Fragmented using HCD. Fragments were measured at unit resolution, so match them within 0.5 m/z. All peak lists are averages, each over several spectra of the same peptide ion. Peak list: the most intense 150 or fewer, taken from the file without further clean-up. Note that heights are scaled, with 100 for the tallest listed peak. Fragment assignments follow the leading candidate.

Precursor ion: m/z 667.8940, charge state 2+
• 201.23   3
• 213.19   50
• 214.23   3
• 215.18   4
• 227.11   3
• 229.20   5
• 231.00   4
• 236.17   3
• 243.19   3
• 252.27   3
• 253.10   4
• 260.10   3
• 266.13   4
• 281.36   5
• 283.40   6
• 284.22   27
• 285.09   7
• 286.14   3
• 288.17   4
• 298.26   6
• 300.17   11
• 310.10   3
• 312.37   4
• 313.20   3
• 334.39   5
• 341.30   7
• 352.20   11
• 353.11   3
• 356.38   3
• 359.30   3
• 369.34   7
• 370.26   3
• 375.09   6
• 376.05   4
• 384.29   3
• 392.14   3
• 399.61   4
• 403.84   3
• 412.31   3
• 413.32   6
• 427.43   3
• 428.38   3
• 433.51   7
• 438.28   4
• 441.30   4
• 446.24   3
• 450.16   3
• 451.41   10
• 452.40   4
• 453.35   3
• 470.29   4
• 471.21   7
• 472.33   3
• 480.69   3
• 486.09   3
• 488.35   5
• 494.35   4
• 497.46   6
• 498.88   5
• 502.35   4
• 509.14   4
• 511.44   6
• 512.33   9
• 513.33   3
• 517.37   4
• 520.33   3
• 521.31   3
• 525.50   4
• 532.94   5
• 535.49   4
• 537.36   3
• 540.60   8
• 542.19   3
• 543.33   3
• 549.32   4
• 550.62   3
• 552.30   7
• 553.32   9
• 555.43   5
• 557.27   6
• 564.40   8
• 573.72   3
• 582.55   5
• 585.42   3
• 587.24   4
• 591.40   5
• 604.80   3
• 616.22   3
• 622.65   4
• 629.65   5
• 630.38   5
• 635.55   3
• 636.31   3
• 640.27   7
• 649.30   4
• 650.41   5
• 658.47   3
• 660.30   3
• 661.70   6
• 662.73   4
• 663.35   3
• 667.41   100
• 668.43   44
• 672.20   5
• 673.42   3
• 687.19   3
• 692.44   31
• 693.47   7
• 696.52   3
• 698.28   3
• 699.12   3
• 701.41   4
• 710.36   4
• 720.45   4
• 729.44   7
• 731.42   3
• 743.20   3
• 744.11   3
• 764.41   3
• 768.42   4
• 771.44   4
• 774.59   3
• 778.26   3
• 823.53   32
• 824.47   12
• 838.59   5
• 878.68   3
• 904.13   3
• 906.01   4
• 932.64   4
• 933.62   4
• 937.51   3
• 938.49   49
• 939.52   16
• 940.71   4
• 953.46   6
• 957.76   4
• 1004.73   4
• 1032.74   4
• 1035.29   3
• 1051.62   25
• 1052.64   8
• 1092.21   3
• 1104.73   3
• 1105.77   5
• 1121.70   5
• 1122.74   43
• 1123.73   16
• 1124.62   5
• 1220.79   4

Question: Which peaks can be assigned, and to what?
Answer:
* 213.19 = b2
* 266.13 = b3-H2O
* 284.22 = b3
* 369.34 = a4
* 494.35 = b5-H2O
* 512.33 = b5
* 513.33 = b5 isotope
* 564.40 = y6
* 692.44 = y8
* 693.47 = y8 isotope
* 771.44 = b8
* 823.53 = y9
* 824.47 = y9 isotope
* 938.49 = y10
* 939.52 = y10 isotope
* 1051.62 = y11
* 1052.64 = y11 isotope
* 1104.73 = y12-H2O
* 1122.74 = y12
* 1123.73 = y12 isotope

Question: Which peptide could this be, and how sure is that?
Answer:
1. VLALDMGAL[+6.0201]VAGAK	0.99